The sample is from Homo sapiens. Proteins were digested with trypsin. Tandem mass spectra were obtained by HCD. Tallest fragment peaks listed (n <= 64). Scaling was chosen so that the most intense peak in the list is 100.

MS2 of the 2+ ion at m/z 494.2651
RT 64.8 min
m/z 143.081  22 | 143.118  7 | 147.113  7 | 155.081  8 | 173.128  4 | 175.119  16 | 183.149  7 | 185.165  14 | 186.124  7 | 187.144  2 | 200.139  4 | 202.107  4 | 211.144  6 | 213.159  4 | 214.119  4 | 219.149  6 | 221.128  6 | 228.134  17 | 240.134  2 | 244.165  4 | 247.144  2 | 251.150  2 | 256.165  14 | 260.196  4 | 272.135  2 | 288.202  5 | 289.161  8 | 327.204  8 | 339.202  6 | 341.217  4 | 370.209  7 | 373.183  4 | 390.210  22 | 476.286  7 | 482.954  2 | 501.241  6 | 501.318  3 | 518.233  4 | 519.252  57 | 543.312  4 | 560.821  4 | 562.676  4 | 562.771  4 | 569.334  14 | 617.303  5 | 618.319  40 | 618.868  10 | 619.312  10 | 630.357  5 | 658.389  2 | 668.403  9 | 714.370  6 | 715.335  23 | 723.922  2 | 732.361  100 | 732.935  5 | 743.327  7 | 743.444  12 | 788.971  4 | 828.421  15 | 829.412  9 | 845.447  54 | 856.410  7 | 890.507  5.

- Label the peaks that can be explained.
  y(1) +R: 175.119
y(2) +N: 289.161
y(3) +T: 390.210
y(4) +E: 519.252
y(5) +V: 618.319
y(6) +N: 732.361
y(7) +I: 845.447
b(1) +(+43.01)-V: 143.081
b(2) +I: 256.165
b(3) +N: 370.209
y(2)-NH3: 272.135
y(3)-NH3: 373.183
y(4)-H2O: 501.241
y(6)-NH3: 715.335
y(7)-NH3: 828.421
int(NV-CO): 186.124
int(IN-CO): 200.139
int(NV): 214.119
int(IN): 228.134
int(INV): 327.204

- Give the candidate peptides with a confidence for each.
  (+43.01)-VINVETNR
Probability: 99%

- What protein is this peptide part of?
  Peptidylprolyl isomerase domain and WD repeat-containing protein 1 (PPWD1, Q96BP3), residues 380 to 387.